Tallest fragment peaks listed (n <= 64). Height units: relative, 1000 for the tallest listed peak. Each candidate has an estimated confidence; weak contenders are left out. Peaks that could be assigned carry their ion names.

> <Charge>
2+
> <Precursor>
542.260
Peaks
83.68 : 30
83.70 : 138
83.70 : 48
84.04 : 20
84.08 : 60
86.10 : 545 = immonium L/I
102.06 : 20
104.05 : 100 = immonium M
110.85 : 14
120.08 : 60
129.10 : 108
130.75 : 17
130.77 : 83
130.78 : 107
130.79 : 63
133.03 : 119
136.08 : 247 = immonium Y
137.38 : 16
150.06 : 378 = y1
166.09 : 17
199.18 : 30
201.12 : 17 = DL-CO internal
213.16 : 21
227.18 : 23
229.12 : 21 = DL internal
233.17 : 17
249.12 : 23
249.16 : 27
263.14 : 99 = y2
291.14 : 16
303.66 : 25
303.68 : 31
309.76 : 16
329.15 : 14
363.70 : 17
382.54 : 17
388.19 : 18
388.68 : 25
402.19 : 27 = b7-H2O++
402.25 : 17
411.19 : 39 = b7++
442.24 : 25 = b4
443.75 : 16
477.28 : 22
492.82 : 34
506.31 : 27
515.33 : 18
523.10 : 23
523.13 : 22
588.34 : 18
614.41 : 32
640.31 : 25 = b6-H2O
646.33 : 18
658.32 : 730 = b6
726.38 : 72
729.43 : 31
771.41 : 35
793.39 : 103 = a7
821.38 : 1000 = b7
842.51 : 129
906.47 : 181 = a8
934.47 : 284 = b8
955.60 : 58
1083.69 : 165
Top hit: GRDLTDYLM (secure)
Chemical formula: C46H74N12O16S | Calculated mass: 1082.5066 Da | Explained intensity: 66% | Stretches of unproven order: G1-L4, T5-D6

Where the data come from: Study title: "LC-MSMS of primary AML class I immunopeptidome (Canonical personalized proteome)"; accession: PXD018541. The sample derives from Homo sapiens. Experimental condition: material: xenograft tumor from NSG mouse; clinical group: acute myeloid leukemia; extract: MHC class I peptides. Undigested sample; no protease applied. The instrument in this experiment was Q Exactive HF.